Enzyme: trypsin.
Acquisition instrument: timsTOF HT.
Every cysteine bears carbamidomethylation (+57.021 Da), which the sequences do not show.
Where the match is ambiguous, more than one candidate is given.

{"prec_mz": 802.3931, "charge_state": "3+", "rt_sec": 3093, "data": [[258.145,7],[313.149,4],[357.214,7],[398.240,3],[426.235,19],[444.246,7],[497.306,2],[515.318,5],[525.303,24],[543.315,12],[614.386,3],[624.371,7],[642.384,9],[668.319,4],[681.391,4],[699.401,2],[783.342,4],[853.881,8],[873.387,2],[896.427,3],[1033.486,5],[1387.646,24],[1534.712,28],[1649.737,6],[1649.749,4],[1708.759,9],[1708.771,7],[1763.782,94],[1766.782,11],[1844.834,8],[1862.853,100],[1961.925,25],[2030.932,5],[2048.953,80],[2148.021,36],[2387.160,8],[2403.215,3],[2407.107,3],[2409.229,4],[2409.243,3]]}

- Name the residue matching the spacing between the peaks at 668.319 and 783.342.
  The gap is 115.023, which matches aspartate (D), residue mass 115.027.

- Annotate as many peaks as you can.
  b3 at 258.15, b4 at 357.21, b5-H2O at 426.24, b5 at 444.25, a6 at 515.32, b6-H2O at 525.30, b6 at 543.32, a7 at 614.39, b7-H2O at 624.37, b7 at 642.38, y5 at 668.32, b8-H2O at 681.39, b8 at 699.40, y6 at 783.34, y14++ at 853.88, y15-H2O++ at 873.39, y7 at 896.43, y8 at 1033.49, y11 at 1387.65, y12 at 1534.71, y13 at 1649.74, y15 at 1763.78, y16-H2O at 1844.83, y16 at 1862.85, y17 at 1961.93, y18-H2O at 2030.93, y18 at 2048.95, y19 at 2148.02

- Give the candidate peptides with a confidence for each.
  - SGIVSVVGGDFPQEHLDMFTNR, 0.99

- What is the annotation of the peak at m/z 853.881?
  m/z 853.881 is y14++: the last 14 residues (GDFPQEHLDMFTNR), charge 2+.